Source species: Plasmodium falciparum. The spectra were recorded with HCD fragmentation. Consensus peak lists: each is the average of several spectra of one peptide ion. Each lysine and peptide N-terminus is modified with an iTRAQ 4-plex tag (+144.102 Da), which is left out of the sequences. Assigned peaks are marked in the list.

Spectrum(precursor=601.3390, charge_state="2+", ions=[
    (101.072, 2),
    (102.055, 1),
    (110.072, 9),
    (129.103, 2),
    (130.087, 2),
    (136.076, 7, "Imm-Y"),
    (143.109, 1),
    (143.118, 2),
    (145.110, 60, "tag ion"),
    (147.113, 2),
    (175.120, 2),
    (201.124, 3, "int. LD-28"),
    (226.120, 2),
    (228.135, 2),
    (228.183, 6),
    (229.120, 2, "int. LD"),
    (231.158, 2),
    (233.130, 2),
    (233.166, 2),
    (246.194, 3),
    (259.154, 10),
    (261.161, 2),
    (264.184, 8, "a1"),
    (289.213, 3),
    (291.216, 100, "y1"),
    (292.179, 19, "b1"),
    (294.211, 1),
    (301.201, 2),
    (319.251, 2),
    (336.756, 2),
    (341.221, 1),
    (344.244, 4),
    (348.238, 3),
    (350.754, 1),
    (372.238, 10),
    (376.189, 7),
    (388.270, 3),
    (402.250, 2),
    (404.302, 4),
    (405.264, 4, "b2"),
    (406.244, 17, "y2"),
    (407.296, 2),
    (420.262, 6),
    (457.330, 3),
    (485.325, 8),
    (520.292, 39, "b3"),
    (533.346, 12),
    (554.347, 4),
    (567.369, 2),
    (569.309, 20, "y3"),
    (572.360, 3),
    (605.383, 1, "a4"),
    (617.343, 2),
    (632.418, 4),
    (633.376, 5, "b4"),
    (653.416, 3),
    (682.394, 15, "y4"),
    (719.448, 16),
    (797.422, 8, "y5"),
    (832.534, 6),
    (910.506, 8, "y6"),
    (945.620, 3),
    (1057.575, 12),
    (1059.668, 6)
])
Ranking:
* FLDIYDK: 0.99
Mods: only the fixed ones; Theoretical neutral mass: 1200.6634 Da; Matched intensity: 63%; Cleavages seen: 6 of 6